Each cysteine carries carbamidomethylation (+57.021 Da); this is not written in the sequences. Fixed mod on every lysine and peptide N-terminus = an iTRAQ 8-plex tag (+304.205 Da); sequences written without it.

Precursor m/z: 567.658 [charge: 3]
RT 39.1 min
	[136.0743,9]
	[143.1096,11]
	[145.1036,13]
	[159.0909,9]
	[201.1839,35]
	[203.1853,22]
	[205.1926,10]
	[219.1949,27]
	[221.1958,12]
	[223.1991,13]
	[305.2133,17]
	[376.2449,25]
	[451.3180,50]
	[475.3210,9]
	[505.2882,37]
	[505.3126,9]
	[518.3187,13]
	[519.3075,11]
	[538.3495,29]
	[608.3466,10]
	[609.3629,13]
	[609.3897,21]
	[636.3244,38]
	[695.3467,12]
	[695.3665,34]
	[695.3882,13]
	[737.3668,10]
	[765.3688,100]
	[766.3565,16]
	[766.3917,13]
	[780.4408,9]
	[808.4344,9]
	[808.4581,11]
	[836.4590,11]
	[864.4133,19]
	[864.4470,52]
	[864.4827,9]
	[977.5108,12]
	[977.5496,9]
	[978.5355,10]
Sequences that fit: {"FDQLLAEEK": "good"}
PTMs: only the fixed ones
Formula: C63[13C]14H125N17[15N]2O23
Share of listed intensity explained: 15%
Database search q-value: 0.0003
Neutral mass: 1699.952 Da
Assigned peaks:
451.3180  y1+
780.4408  y4+
695.3665  b3+
808.4581  b4+
305.2133  cleaved tag

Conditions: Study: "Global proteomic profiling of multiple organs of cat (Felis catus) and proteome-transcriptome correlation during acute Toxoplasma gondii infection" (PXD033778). The sample material stems from Felis catus. Sample details: time: 7 days post-infection. Enzyme: trypsin. Acquisition was done on TripleTOF 5600.